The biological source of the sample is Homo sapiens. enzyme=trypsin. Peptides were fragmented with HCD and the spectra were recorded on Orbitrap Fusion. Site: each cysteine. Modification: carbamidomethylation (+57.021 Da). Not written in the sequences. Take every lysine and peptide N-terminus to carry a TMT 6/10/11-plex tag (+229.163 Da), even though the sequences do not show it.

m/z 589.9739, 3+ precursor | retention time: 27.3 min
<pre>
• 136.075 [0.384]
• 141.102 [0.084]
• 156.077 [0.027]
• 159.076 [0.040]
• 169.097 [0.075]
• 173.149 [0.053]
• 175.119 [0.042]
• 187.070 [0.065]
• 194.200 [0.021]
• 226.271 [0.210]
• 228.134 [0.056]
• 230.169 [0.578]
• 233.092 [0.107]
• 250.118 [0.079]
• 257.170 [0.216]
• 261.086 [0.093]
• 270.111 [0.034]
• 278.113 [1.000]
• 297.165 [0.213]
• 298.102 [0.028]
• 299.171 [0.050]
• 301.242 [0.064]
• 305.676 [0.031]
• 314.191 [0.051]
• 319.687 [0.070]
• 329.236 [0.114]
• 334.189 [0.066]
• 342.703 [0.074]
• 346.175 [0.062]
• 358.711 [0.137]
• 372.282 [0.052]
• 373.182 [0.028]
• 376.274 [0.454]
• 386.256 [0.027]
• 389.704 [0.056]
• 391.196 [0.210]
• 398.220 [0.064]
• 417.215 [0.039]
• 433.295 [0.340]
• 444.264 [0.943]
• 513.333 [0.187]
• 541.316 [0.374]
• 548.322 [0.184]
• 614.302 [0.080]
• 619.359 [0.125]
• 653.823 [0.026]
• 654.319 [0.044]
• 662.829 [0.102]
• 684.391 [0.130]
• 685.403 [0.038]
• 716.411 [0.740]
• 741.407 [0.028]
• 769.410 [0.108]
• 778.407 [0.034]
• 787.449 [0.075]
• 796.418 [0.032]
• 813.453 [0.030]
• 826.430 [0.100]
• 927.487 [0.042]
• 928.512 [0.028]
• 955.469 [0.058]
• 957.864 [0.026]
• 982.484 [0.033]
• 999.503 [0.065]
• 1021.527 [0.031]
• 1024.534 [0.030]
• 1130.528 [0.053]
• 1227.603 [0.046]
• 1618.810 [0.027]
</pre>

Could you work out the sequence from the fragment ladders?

A precursor at m/z 589.9739 with charge 3+ means a neutral mass of 1766.900 Da.

Series: y; read from: C-terminus; start: water plus a proton (19.018):
y1 376.274: +357.256 = K(+229.16)
y2 513.333: +137.059 = H
y4 684.391: +171.058 = a gap that may be G + N (this step gives no order)
y ion 999.503: +315.112 = a gap that may be E + W (this step gives no order)
y ion 1227.603: +228.100 = a gap that may be D + L/I, or E + V, or M + P, or N + N (this step gives no order)
Whole peptide (MH+) minus the last y ion: 540.30 = an unread stretch

The b-ion series, read from the N-terminus, with a start of 1.007 (one proton):
b1 329.236: +328.229 = V with the terminal +229.16
b2 444.264: +115.028 = D
b3 541.316: +97.052 = P
b5 769.410: +228.094 = a gap that may be D + L/I, or E + V, or M + P, or N + N (this step gives no order)
b6 826.430: +57.020 = G
b7 955.469: +129.039 = E

b 955.469 plus y 684.391 differs from the neutral mass plus two protons by 129.05 = E

From these steps alone: VDP<gap 228.094>GEE<gap 171.058>HK.

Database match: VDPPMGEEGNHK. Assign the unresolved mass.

228.094 = PM (calculated 228.093)
171.058 = GN (calculated 171.064)
Its calculated mass is 1766.903 Da, and the precursor gives 1766.900.

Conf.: almost certain
Fragment annotation:
- whole tag, 230.169
- y2++, 257.170
- a1, 301.242
- y3-NH3++, 305.676
- y3++, 314.191
- b1, 329.236
- y4-NH3++, 334.189
- y4++, 342.703
- y1, 376.274
- y5-H2O++, 398.220
- b2, 444.264
- y2, 513.333
- b3, 541.316
- y9++, 614.302
- y10-H2O++, 653.823
- y10-NH3++, 654.319
- y10++, 662.829
- y4, 684.391
- b5, 769.410
- y5-NH3, 796.418
- b6, 826.430
- b7, 955.469
- y7-NH3, 982.484
- y7, 999.503
- y9, 1227.603